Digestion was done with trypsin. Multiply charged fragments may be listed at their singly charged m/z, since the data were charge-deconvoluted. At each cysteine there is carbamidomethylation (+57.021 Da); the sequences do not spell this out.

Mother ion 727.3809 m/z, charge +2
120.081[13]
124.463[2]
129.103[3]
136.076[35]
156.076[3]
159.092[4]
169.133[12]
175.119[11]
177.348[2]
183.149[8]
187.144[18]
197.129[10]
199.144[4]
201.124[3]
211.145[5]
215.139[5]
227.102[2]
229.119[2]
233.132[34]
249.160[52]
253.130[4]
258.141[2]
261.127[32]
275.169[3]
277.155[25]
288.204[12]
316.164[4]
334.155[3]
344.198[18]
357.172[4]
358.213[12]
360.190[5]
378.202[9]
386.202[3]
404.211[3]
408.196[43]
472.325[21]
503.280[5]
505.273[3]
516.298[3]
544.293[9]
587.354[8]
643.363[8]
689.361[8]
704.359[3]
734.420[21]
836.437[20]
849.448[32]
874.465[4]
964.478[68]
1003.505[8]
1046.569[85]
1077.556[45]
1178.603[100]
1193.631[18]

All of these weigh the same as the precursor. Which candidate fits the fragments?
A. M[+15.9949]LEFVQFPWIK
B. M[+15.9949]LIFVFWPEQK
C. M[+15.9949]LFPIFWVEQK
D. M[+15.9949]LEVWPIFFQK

Option C. Ion matches (b and y): 2 for A, 4 for B, 9 for C and 3 for D.

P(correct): 99%
Explained peaks: 120.081 immonium F, 129.103 y1-H2O+, 159.092 immonium W, 197.129 b2-CH4SO+, 233.132 a2+, 258.141 y2-NH3+, 261.127 b2+, 275.169 y2+, 344.198 b3-CH4SO+, 358.213 LFP internal, 386.202 y3-H2O+, 404.211 y3+, 408.196 b3+, 503.280 y4+, 544.293 PIFW internal, 643.363 PIFWV internal, 689.361 y5+, 836.437 y6+, 1046.569 y8+, 1193.631 y9+